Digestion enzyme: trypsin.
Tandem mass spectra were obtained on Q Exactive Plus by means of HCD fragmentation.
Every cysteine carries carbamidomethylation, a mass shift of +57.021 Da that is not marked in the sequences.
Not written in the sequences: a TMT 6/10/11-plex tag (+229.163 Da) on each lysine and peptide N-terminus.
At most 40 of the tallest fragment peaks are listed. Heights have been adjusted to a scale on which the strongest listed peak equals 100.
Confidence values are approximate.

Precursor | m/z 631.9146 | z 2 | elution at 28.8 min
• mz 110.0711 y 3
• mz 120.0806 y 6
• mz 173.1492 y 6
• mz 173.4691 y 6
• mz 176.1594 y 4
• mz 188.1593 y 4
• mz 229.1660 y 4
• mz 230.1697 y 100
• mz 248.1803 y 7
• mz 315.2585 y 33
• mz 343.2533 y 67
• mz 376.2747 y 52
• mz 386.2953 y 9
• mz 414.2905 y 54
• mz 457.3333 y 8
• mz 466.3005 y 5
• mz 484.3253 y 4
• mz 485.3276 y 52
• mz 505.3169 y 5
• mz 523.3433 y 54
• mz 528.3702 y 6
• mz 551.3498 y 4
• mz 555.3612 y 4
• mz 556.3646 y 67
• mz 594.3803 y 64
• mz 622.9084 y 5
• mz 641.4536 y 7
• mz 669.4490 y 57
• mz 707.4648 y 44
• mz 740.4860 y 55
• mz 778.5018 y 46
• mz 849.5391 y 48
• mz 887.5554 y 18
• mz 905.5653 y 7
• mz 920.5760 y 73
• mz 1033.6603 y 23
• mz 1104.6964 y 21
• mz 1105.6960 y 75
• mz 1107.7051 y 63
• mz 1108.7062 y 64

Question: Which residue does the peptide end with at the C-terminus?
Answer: Lysine (K).

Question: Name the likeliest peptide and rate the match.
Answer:
1. LAAALAFK, 99%

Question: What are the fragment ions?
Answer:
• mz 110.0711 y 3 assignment ?
• mz 120.0806 y 6 assignment imm F
• mz 173.1492 y 6 assignment ?
• mz 173.4691 y 6 assignment ?
• mz 176.1594 y 4 assignment ?
• mz 188.1593 y 4 assignment ?
• mz 229.1660 y 4 assignment ?
• mz 230.1697 y 100 assignment tag ion
• mz 248.1803 y 7 assignment ?
• mz 315.2585 y 33 assignment a1
• mz 343.2533 y 67 assignment b1
• mz 376.2747 y 52 assignment y1
• mz 386.2953 y 9 assignment a2
• mz 414.2905 y 54 assignment b2
• mz 457.3333 y 8 assignment a3
• mz 466.3005 y 5 assignment ?
• mz 484.3253 y 4 assignment ?
• mz 485.3276 y 52 assignment b3
• mz 505.3169 y 5 assignment ?
• mz 523.3433 y 54 assignment y2
• mz 528.3702 y 6 assignment a4
• mz 551.3498 y 4 assignment ?
• mz 555.3612 y 4 assignment ?
• mz 556.3646 y 67 assignment b4
• mz 594.3803 y 64 assignment y3
• mz 622.9084 y 5 assignment precursor-H2O 2+
• mz 641.4536 y 7 assignment a5
• mz 669.4490 y 57 assignment b5
• mz 707.4648 y 44 assignment y4
• mz 740.4860 y 55 assignment b6
• mz 778.5018 y 46 assignment y5
• mz 849.5391 y 48 assignment y6
• mz 887.5554 y 18 assignment b7
• mz 905.5653 y 7 assignment ?
• mz 920.5760 y 73 assignment y7
• mz 1033.6603 y 23 assignment ?
• mz 1104.6964 y 21 assignment ?
• mz 1105.6960 y 75 assignment ?
• mz 1107.7051 y 63 assignment ?
• mz 1108.7062 y 64 assignment ?